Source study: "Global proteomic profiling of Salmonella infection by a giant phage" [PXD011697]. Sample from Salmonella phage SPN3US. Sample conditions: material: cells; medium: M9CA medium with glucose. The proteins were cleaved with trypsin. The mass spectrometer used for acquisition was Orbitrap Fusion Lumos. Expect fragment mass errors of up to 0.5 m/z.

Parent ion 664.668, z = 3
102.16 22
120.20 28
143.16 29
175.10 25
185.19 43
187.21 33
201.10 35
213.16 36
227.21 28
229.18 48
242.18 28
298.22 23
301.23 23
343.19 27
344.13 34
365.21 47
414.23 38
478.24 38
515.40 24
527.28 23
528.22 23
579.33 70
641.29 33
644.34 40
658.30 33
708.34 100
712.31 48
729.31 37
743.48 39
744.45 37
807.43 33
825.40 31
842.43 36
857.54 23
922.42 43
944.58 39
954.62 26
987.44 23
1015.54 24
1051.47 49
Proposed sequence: SDLDNLALVEDVETIM(ox)AK
Probability: 0.99
PTMs: oxidation on M16 | Molecular formula: C84H142N20O33S | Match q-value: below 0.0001 | From protein: Uncharacterized protein (SPN3US_0078, G5DEH1) | Residues: 340-357 | Organism: Salmonella phage | Precursor neutral mass: 1990.982 Da | Residues the ladder does not order: S1-D2, L3-L6, M16-K18
Identified fragments: y6 at 708.34, y5 at 579.33, y9 at 1051.47, b7-NH3 at 712.31, y3 at 365.21, y8 at 922.42, y4 at 478.24, b7 at 729.31, b8 at 842.43, b6 at 658.30, b6-NH3 at 641.29, y7 at 807.43, b8-NH3 at 825.40, a2 at 175.10, b3-H2O at 298.22, b2++ at 102.16